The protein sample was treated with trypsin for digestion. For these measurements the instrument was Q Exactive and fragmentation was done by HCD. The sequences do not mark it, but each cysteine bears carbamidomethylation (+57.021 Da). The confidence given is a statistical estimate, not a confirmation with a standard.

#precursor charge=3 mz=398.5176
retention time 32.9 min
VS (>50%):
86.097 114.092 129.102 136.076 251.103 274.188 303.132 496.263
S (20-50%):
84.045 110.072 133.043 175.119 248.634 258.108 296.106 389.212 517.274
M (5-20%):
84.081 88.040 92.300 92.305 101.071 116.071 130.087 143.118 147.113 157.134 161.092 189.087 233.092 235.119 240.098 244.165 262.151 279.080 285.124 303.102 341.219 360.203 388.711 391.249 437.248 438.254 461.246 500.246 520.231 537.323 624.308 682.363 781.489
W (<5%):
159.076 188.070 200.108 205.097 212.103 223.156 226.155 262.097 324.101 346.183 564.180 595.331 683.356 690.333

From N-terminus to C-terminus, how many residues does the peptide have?
Number of residues: 10.

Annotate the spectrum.
175.119 → y1
262.151 → y2
200.108 → y3^2
496.263 → y4
248.634 → y4^2
595.331 → y5
682.363 → y6
324.101 → b2
133.043 → a1
296.106 → a2
110.072 → imm(H)
136.076 → imm(Y)

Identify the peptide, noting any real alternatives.
1. CYSTSVPHSR (confidence 99%)

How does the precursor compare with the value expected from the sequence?
The m/z calculates to 398.5171, so the error is +1.2 ppm.

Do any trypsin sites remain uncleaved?
No.

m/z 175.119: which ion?
The m/z 175.119 peak is y1, meaning the last residue (R), charge 1+.

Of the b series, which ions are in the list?
b2.